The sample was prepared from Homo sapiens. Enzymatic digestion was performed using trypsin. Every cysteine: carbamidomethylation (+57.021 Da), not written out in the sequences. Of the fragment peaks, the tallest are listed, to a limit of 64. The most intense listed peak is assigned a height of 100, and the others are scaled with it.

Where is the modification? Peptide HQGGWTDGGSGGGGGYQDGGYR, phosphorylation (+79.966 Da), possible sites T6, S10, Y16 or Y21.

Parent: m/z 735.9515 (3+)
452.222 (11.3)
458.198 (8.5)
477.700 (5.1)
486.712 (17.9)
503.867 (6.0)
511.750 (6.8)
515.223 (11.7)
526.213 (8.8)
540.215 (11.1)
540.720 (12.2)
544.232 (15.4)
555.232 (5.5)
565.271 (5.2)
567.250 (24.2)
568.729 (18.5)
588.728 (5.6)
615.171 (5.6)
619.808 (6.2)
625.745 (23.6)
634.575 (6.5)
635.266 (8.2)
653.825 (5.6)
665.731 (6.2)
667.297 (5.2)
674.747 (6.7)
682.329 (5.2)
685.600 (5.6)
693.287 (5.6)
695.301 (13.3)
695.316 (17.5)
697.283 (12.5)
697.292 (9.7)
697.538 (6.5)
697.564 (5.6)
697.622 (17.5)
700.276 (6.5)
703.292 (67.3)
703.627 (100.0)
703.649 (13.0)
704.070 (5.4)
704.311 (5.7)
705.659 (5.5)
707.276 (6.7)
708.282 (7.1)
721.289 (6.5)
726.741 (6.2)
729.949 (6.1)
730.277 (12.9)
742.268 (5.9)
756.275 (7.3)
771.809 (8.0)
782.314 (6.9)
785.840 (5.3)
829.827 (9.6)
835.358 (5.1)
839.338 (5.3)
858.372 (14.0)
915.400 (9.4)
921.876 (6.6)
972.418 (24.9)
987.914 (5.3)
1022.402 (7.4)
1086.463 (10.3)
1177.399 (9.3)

Modification at S10 explains b6 at 667.297, b7 at 782.314 and b8 at 839.338; modification at T6 does not. Evidence: y9^2 at 486.712, y7 at 858.372 and y9 at 972.418. Fits S10. Does not fit Y16. A modification at S10 accounts for y9^2 at 486.712, y5 at 567.250 and y9 at 972.418, whereas one at Y21 does not. The site is S10, that is, HQGGWTDGGS[Phospho]GGGGGYQDGGYR.

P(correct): 0.99
What each peak is: 452.222 [y4]; 458.198 [y8^2]; 477.700 [y9-H2O^2]; 486.712 [y9^2]; 515.223 [y10^2]; 540.215 [b12-H3PO4^2]; 540.720 [b12-H3PO4^2+i]; 567.250 [y5]; 568.729 [b13-H3PO4^2]; 625.745 [b15-H3PO4^2]; 635.266 [y14-H3PO4^2]; 665.731 [b15-H2O^2]; 667.297 [b6]; 674.747 [b15^2]; 695.316 [y6]; 703.292 [prec-H3PO4^3]; 703.627 [prec-H3PO4^3+i]; 707.276 [b16-H3PO4^2]; 721.289 [y16-H3PO4^2]; 729.949 [prec-H2O^3]; 730.277 [prec-NH3^3]; 756.275 [b16^2]; 771.809 [y17-H3PO4^2]; 782.314 [b7]; 839.338 [b8]; 858.372 [y7]; 915.400 [y8]; 921.876 [y20-H3PO4^2]; 972.418 [y9]; 1022.402 [b11-H3PO4]; 1086.463 [y11]; 1177.399 [b12]